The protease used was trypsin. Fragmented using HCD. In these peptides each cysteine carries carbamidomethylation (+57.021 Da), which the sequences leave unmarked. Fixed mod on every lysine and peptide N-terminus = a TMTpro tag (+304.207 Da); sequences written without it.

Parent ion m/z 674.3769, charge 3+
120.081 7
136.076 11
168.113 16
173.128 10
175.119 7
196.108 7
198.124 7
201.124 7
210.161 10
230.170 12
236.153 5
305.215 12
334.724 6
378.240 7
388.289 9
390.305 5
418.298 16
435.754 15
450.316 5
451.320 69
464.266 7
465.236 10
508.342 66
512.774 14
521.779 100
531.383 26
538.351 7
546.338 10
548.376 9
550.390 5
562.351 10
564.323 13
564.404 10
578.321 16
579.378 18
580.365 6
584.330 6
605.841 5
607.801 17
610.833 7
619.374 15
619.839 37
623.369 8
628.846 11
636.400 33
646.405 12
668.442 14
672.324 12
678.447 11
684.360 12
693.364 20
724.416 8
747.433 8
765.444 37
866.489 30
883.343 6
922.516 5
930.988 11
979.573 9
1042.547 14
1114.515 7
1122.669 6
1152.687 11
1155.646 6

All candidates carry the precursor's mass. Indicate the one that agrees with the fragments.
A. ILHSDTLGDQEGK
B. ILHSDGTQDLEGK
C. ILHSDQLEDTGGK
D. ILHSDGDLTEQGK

ILHSDGDLTEQGK, listed as D. Tally of matched b and y ions: 10 for A, 9 for B, 8 for C and 18 for D.

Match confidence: 99%
Assigned peaks:
- y1, 451.320
- y2, 508.342
- y3, 636.400
- y4, 765.444
- y5, 866.489
- y6, 979.573
- b1, 418.298
- b2, 531.383
- b3, 668.442
- b3(2+), 334.724
- b4(2+), 378.240
- b5(2+), 435.754
- b6(2+), 464.266
- b7, 1042.547
- b7(2+), 521.779
- b8(2+), 578.321
- b9(2+), 628.846
- b10(2+), 693.364
- y3-NH3, 619.374
- y4-H2O, 747.433
- b7-H2O(2+), 512.774
- b9-H2O(2+), 619.839
- b10-H2O(2+), 684.360
- a1, 390.305
- tag ion, 305.215